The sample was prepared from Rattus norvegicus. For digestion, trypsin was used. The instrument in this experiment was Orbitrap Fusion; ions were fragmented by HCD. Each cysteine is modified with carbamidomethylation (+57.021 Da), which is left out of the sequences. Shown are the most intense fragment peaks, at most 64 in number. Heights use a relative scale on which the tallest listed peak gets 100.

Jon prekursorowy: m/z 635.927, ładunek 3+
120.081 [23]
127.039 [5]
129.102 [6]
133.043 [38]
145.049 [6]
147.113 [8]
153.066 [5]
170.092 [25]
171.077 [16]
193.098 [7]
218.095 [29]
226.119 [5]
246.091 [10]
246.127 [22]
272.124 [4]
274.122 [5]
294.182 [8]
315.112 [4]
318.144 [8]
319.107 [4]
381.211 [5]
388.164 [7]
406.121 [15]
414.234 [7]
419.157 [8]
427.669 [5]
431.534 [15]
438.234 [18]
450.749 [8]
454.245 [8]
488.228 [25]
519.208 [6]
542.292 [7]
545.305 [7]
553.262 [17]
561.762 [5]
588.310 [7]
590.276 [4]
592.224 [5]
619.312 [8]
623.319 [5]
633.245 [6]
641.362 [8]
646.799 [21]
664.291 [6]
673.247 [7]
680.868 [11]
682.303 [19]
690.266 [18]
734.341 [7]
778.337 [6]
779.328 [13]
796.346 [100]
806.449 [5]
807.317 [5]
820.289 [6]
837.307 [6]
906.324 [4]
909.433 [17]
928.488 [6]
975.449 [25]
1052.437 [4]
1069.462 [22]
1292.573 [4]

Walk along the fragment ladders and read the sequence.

A precursor at m/z 635.927 with charge 3+ means a neutral mass of 1904.759 Da.

Take water plus a proton (19.018) as the start and read the y series from the C-terminus:
y1 147.113: +128.095 = K
y2 294.182: +147.069 = F
y3 381.211: +87.029 = S
y4 438.234: +57.023 = G
y5 553.262: +115.028 = D
y6 682.303: +129.041 = E
y7 796.346: +114.043 = N
y8 909.433: +113.087 = L/I
y9 1069.462: +160.029 = C(+57.02)
What remains between the final y ion and the whole peptide (MH+)? 836.30 = an open gap

b series, reading in from the N-terminus, initial value a proton (1.007):
b2 246.091: +245.084 = a mass that would fit M + N
b3 406.121: +160.030 = C(+57.02)
b4 519.208: +113.087 = L/I
b5 633.245: +114.037 = N
b6 690.266: +57.021 = G
b7 837.307: +147.041 = M(+15.99)

From these steps alone: {245.084}CLNGM[Oxidation]CLNEDGSFK. Each L may be isoleucine.

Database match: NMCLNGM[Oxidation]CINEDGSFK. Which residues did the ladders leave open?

NM weighs 245.083, for the gap of 245.084.
The peptide's calculated mass is 1904.753 Da.

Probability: 0.99
Interpreted peaks: {"120.081": "imm(F)", "129.102": "y1-18", "133.043": "imm(C(cam))", "147.113": "y1", "218.095": "a2", "246.091": "b2", "246.127": "int. CL-28", "274.122": "int. CL", "294.182": "y2", "319.107": "int. NGM[Oxidation]", "381.211": "y3", "388.164": "int. CLN", "406.121": "b3", "438.234": "y4", "519.208": "b4", "553.262": "y5", "633.245": "b5", "664.291": "y6-18", "673.247": "b6-17", "682.303": "y6", "690.266": "b6", "778.337": "y7-18", "779.328": "y7-17", "796.346": "y7", "837.307": "b7", "909.433": "y8", "1052.437": "y9-17", "1069.462": "y9"}